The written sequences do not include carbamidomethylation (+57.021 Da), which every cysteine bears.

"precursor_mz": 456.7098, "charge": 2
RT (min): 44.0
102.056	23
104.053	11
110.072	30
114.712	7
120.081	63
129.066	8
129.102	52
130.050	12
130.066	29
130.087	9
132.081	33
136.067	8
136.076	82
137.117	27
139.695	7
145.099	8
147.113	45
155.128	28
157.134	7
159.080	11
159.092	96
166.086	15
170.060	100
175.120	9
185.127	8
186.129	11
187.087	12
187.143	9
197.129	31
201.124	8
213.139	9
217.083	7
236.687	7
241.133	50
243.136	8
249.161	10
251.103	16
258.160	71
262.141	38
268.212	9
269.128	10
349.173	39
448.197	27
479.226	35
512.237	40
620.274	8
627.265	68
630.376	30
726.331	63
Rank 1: WVDYSDK
Estimated probability: 90%
Chemical formula: C42H57N9O14 | Calculated mass: 911.4025 Da | Precursor error: +2.8 ppm | Share of listed intensity explained: 48% | Bonds covered: 6 of 6 | Observed mass: 911.405 Da | Order taken from the database: none
Fragment ions: 147.11 y1, 262.14 y2, 349.17 y3, 512.24 y4, 627.27 y5, 726.33 y6, 129.10 y1-H2O, 130.09 y1-NH3, 258.16 a2, 448.20 prec-NH3^2+, 251.10 internal-YS, 136.08 imm Y, 159.09 imm W

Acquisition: The analysed material came from Homo sapiens. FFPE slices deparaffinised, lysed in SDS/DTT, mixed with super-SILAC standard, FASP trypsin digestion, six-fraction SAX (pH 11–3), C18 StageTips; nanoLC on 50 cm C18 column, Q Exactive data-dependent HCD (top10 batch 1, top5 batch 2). The sample: material: formalin-fixed paraffin-embedded tumor tissue; clinical group: diffuse large B-cell lymphoma; mixed: patient tumor and super-SILAC cell line standard; extract: tryptic peptides, strong anion exchange fractionation. Digestion protease: trypsin. Fragmentation was carried out by HCD.